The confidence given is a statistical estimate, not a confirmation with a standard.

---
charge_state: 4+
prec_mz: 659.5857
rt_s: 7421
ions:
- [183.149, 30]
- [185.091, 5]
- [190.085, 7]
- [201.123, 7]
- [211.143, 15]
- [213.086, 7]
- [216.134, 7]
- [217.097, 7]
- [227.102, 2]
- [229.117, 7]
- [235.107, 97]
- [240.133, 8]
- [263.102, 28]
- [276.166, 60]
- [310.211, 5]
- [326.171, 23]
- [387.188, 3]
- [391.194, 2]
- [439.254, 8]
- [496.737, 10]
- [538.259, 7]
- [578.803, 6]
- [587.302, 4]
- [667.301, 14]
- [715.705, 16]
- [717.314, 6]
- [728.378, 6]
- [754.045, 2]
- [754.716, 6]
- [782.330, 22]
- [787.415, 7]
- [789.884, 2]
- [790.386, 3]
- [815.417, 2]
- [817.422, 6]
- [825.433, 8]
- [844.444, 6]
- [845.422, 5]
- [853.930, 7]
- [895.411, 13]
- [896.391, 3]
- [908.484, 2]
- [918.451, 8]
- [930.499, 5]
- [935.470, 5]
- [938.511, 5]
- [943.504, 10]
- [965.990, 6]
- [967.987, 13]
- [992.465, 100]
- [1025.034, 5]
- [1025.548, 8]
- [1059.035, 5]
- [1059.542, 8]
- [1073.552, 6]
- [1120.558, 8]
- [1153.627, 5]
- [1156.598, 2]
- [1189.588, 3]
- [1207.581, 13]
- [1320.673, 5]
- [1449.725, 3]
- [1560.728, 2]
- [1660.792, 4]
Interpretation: DFIDPIVEKEELSKPLDEFDTR (0.99)
Mods: none | Backbone bonds with an ion: 18 of 21 | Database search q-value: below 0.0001 | From protein: RP-S7 (MEDL_6582, A0A8S3QBM3) | Organism: Mytilus edulis | Observed mass: 2634.314 Da | Residues the ladder does not order: D1-F2, P5-I6, T21-R22
What each peak is:
- 992.465: y8+
- 235.107: a2+
- 276.166: y2+
- 183.149: internal PI-CO
- 263.102: b2+
- 326.171: internal IDP
- 782.330: y6+
- 715.705: y18+++
- 211.143: internal PI
- 667.301: y5+
- 895.411: y7+
- 967.987: y16++
- 1207.581: y10+
- 496.737: y8++
- 918.451: y15++
- 1120.558: y9+
- 439.254: internal IDPI
- 538.259: y4+
- 216.134: internal SK
- 201.123: internal LS
- 853.930: y14++
- 213.086: internal DP
- 229.117: internal ID
- 1320.673: y11+
- 185.091: internal DP-CO
- 845.422: y14-NH3++
- 310.211: internal PIV
- 387.188: internal EKE
- 790.386: y13++ iso1
- 1189.588: y10-H2O+
- 1449.725: y12+
- 789.884: y13++
- 754.045: y19+++
- 391.194: y3+

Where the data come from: This sample is of Mytilus edulis origin. The digest was prepared with trypsin. Measured on Q Exactive.